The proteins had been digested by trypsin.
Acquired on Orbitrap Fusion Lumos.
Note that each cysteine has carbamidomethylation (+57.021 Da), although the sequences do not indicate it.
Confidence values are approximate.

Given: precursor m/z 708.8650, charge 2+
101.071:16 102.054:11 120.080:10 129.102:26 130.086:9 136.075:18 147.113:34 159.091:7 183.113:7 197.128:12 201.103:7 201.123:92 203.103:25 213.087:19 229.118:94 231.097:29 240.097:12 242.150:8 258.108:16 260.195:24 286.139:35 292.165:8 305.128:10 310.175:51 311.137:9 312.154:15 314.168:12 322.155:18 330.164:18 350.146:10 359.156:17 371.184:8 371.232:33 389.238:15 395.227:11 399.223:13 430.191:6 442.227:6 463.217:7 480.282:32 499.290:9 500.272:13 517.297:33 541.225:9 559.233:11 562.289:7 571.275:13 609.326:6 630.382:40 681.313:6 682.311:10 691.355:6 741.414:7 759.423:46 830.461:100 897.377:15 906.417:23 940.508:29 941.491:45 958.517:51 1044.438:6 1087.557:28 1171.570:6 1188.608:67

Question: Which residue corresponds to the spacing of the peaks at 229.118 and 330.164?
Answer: gap=101.046; residue=threonine (T); residue mass=101.048

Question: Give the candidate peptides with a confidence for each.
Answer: {"VETEQAEIQELK": 0.99}

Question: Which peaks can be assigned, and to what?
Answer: 101.071 [imm Q], 102.054 [imm E], 129.102 [y1-H2O+], 130.086 [y1-NH3+], 147.113 [y1+], 201.123 [a2+], 203.103 [ET-CO internal], 213.087 [ET-H2O internal], 229.118 [b2+], 231.097 [ET internal], 240.097 [EQ-H2O internal], 242.150 [IQ internal], 258.108 [EQ internal], 260.195 [y2+], 312.154 [b3-H2O+], 314.168 [AEI internal], 330.164 [b3+], 359.156 [TEQ internal], 389.238 [y3+], 430.191 [TEQA internal], 442.227 [QAEI internal], 499.290 [y4-H2O+], 500.272 [y4-NH3+], 517.297 [y4+], 630.382 [y5+], 741.414 [y6-H2O+], 759.423 [y6+], 830.461 [y7+], 940.508 [y8-H2O+], 941.491 [y8-NH3+], 958.517 [y8+], 1087.557 [y9+], 1188.608 [y10+]